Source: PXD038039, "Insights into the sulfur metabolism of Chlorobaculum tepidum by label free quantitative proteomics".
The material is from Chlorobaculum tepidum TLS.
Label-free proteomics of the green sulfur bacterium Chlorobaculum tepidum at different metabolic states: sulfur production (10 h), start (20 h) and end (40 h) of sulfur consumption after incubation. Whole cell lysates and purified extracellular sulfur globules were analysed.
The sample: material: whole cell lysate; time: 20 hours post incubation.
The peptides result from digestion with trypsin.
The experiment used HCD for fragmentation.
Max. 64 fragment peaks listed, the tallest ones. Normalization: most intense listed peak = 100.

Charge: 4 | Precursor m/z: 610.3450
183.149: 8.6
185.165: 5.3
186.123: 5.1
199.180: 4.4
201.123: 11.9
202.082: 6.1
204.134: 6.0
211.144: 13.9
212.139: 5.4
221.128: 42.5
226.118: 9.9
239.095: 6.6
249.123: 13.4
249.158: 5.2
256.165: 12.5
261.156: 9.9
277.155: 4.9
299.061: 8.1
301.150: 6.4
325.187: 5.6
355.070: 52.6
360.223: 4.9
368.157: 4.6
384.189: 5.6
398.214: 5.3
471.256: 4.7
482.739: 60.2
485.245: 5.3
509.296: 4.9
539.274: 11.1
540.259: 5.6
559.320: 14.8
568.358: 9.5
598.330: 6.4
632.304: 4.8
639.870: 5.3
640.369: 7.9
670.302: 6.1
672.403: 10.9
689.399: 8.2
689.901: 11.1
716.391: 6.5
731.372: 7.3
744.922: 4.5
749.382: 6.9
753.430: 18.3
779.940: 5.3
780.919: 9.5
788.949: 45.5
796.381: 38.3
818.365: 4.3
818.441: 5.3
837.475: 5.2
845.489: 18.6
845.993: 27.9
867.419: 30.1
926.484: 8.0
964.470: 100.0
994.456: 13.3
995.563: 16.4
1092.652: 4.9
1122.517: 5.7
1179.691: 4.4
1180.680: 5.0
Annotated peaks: y2 at 261.156 | y3 at 398.214 | y4 at 485.245 | y5 at 598.330 | y11++ at 639.870 | y12++ at 689.399 | y13++ at 753.430 | y14++ at 788.949 | y15++ at 845.489 | y18++ at 995.563 | b2 at 249.123 | b7 at 749.382 | y13-NH3++ at 744.922 | y14-H2O++ at 779.940 | b6-H2O at 632.304 | b7-H2O at 731.372 | a2 at 221.128 | int VSN at 301.150 | y11++ isotope at 640.369 | y12++ isotope at 689.901 | y15++ isotope at 845.993
Suggested sequence: TFTVSNVIAQVNRPTLVLSHNK, very strong
Mods: none | Molecular formula: C108H180N32O32 | Matched intensity: 33% | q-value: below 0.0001 | Taxon: Chlorobaculum tepidum | Residues whose order the peaks leave open: T1-F2, T3-V4, S5-V7, N12-V17, N21-K22
Likely also present: AALPAWANFMK/2 at m/z 610.32, with b3 at 256.165 | y6 at 796.381 | y7 at 867.419 | y8 at 964.470